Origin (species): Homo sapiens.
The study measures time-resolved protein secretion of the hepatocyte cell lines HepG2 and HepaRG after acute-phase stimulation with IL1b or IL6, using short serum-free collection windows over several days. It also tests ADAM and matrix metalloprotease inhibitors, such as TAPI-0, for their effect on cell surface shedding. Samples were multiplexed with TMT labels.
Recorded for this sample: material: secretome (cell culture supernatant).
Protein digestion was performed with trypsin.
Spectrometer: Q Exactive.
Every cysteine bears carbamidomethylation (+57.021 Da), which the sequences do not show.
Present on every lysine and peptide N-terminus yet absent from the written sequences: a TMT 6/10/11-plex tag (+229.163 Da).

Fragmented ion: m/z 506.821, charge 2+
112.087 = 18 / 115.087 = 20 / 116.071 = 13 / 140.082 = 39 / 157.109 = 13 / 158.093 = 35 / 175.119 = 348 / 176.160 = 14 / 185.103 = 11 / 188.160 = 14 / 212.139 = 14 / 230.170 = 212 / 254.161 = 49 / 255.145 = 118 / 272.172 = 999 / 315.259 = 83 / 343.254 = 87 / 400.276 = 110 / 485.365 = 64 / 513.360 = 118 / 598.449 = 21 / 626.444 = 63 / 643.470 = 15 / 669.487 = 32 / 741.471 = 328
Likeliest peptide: IGLLDPR, probability 99%
Elemental formula: C43[13C]4H82N11[15N]O12
Calculated monoisotopic mass: 1011.6280 Da
Intensity explained: 94%
Backbone bonds with an ion: 6 of 6
Protein match: Splicing factor 3A subunit 1 (SF3A1, Q15459)
Precursor neutral mass: 1011.627 Da
Order taken from the database: none
What each peak is: 112.087 = immonium R-NH3; 157.109 = y1-H2O; 158.093 = y1-NH3; 175.119 = y1; 230.170 = tag ion; 254.161 = y2-H2O; 255.145 = y2-NH3; 272.172 = y2; 315.259 = a1; 343.254 = b1; 400.276 = b2; 485.365 = a3; 513.360 = b3; 598.449 = a4; 626.444 = b4; 741.471 = b5